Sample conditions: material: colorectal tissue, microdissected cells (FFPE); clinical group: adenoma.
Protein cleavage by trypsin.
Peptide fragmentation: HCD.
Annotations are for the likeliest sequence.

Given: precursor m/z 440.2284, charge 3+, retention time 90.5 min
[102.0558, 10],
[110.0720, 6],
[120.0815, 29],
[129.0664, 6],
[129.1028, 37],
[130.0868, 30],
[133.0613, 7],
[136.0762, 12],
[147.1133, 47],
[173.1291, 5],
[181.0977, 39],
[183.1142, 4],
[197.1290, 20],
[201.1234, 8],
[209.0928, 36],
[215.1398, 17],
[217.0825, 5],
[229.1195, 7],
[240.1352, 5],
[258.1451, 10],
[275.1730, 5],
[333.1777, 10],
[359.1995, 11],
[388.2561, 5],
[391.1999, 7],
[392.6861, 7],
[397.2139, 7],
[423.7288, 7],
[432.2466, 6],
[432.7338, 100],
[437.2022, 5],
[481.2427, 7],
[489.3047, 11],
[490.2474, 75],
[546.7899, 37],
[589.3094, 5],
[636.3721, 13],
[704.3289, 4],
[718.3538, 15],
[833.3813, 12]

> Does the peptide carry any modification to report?
Negative.

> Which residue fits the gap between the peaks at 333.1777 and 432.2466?
Gap 99.0689: valine (V), residue mass 99.0684.

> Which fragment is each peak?
102.06 a1
120.08 Imm-F
129.10 y1-H2O
130.09 y1-NH3
147.11 y1
201.12 int. LD-CO
209.09 b2-H2O
229.12 int. LD
258.15 y2-H2O
333.18 y3
359.20 y6 2+
397.21 y10 3+
423.73 y7-H2O 2+
432.25 y4
432.73 y7 2+
437.20 b4-H2O
481.24 y8-H2O 2+
490.25 y8 2+
546.79 y9 2+

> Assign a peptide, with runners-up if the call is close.
EPLDFREVGEK
P(correct): 0.99